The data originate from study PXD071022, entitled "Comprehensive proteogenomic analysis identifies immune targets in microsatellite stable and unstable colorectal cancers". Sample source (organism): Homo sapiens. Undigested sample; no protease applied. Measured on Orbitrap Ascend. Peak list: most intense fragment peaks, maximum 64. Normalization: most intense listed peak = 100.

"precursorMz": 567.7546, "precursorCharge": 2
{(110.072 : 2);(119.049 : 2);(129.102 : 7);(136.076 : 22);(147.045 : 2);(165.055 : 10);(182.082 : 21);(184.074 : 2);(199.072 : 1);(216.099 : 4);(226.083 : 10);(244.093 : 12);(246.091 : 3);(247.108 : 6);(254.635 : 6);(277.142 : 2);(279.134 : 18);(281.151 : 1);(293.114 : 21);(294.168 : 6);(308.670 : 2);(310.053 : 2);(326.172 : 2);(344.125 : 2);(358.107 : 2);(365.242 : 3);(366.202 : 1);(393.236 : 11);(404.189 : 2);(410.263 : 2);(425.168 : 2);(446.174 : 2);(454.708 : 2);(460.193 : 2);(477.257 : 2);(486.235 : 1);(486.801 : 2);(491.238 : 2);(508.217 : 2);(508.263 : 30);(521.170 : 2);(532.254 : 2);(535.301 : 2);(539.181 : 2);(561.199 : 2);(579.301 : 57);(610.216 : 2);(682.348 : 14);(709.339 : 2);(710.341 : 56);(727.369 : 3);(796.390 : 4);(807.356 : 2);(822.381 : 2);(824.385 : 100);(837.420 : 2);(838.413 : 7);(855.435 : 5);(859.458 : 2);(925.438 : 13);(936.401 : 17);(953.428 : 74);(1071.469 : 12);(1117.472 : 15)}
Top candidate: RHVDAMNEY
Assignment confidence: firm
Other contenders: none in contention
PTMs: none
Chemical formula: C47H71N15O16S
Theoretical neutral mass: 1133.4924 Da
Mass error: +2.0 ppm
Matched intensity: 79%
Cleavages seen: 7 of 8
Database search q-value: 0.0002
Protein: Tetratricopeptide repeat protein 14 (TTC14, Q96N46)
Protein positions: 322-330
Residues whose order the peaks leave open: R1-H2
Identified fragments:
824.385  b7
953.428  b8
579.301  b5
710.341  b6
508.263  b4
136.076  Y immonium
293.114  y2-H2O
182.082  y1
936.401  b8-NH3
682.348  a6
925.438  a8
244.093  int NE
393.236  b3
226.083  int NE-H2O
294.168  b2
254.635  b4^2
796.390  a7
216.099  int NE-CO
365.242  a3
246.091  int MN
425.168  y3
807.356  b7-NH3
110.072  H immonium
491.238  b4-NH3
539.181  y4-NH3
277.142  b2-NH3
446.174  int AMNE
610.216  y5-NH3
281.151  b5-H2O^2